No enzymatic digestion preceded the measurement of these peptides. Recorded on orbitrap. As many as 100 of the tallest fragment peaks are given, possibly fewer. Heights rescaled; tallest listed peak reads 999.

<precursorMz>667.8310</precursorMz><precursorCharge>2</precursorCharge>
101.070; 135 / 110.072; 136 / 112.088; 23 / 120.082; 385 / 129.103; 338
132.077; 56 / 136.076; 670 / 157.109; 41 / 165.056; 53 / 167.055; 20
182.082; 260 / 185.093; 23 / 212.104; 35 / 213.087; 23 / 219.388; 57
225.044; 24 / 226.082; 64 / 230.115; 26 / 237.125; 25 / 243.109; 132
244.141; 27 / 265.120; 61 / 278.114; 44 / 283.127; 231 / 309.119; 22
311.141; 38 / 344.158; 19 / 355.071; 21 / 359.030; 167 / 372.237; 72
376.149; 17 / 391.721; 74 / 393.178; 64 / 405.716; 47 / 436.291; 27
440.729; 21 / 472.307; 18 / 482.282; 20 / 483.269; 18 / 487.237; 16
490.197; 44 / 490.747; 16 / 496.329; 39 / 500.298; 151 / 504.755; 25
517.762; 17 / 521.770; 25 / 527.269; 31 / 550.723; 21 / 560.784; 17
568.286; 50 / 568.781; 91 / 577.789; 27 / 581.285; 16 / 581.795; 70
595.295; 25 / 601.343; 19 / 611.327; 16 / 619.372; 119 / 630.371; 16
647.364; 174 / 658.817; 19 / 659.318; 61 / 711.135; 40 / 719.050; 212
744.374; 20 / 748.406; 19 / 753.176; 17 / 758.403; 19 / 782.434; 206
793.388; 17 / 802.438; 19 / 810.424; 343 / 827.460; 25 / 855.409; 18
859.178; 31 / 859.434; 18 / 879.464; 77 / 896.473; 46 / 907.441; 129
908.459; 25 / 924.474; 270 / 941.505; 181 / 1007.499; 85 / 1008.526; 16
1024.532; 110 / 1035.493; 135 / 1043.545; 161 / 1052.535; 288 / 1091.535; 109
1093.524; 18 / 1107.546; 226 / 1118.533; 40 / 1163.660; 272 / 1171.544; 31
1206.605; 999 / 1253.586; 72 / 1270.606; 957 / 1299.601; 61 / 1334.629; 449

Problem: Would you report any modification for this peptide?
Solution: None to report.

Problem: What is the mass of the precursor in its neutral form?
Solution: 1333.647 Da = 2 × (m/z − 1.00728).

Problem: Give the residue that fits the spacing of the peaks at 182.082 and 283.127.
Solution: The spacing of 101.045 matches threonine (T), whose residue mass is 101.048.

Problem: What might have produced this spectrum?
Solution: RSKQFYNQTY
Confidence: high

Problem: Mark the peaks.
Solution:
182.082 → y(1)+
283.127 → y(2)+
1091.535 → y(8)+
244.141 → b(2)+
372.237 → b(3)+
500.298 → b(4)+
647.364 → b(5)+
810.424 → b(6)+
405.716 → b(6)++
924.474 → b(7)+
1052.535 → b(8)+
265.120 → y(2)-H2O+
393.178 → y(3)-H2O+
482.282 → b(4)-H2O+
483.269 → b(4)-NH3+
793.388 → b(6)-NH3+
907.441 → b(7)-NH3+
1035.493 → b(8)-NH3+
517.762 → b(8)-H2O++
568.286 → b(9)-H2O++
568.781 → b(9)-NH3++
619.372 → a(5)+
782.434 → a(6)+
896.473 → a(7)+
1024.532 → a(8)+
658.817 → prec-H2O++
659.318 → prec-NH3++
344.158 → int(NQT)
101.070 → imm(Q)
112.088 → imm(R-NH3)
120.082 → imm(F)
136.076 → imm(Y)

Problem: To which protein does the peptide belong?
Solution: OTU domain-containing protein 4 (OTUD4, Q01804), residues 1038 to 1047.